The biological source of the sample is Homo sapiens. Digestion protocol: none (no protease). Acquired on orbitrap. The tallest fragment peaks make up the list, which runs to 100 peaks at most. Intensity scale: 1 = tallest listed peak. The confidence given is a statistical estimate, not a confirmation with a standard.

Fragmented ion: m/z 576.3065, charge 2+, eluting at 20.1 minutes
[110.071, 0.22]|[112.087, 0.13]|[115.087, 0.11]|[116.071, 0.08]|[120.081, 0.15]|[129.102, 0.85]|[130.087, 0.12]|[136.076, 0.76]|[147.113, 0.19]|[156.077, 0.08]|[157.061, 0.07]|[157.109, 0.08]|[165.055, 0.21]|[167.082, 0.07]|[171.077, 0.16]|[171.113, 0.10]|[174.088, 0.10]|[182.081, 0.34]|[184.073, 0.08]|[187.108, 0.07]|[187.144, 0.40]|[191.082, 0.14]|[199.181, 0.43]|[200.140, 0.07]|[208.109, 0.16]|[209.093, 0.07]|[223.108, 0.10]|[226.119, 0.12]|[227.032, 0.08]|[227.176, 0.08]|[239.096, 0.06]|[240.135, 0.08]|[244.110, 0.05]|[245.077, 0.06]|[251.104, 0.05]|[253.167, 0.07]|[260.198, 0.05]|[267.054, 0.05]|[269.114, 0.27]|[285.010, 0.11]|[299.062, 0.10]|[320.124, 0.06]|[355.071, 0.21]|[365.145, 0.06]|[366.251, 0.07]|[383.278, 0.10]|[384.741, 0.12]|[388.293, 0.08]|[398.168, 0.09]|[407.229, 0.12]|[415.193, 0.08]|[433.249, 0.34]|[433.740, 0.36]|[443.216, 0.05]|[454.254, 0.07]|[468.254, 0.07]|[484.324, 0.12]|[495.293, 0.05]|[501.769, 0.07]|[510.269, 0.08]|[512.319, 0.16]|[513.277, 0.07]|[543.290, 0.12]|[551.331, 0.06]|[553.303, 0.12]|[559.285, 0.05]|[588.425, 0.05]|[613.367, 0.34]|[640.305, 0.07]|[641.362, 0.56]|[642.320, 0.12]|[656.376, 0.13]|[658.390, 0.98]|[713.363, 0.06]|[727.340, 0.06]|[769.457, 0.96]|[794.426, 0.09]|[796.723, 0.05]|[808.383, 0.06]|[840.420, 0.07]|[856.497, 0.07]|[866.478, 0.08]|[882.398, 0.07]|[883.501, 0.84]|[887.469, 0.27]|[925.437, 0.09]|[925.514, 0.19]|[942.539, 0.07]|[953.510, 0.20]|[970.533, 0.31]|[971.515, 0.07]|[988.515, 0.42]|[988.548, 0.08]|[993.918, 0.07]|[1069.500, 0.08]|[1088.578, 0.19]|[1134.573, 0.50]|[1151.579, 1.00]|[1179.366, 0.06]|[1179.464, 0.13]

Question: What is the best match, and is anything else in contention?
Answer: LIREEKNSY (0.99)

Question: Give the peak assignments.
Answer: b6 = 769.457; b7 = 883.501; immonium Y = 136.076; b5 = 641.362; a2 = 199.181; b7-NH3(2+) = 433.740; b7-H2O(2+) = 433.249; y1 = 182.081; a5 = 613.367; b8 = 970.533; y2 = 269.114; b8-NH3 = 953.510; b4 = 512.319; immonium R-NH3 = 112.087; a4 = 484.324; int. REEK = 543.290; b3 = 383.278; y7 = 925.437; b2 = 227.176; b7-NH3 = 866.478; int. REE = 415.193; a8 = 942.539; b3-NH3 = 366.251; y3-H2O = 365.145; b4-NH3 = 495.293; y2-H2O = 251.104

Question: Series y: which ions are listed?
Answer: y1, y2 and y7.

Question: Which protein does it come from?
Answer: Zinc finger protein 543 (ZNF543, Q08ER8), residues 191 to 199.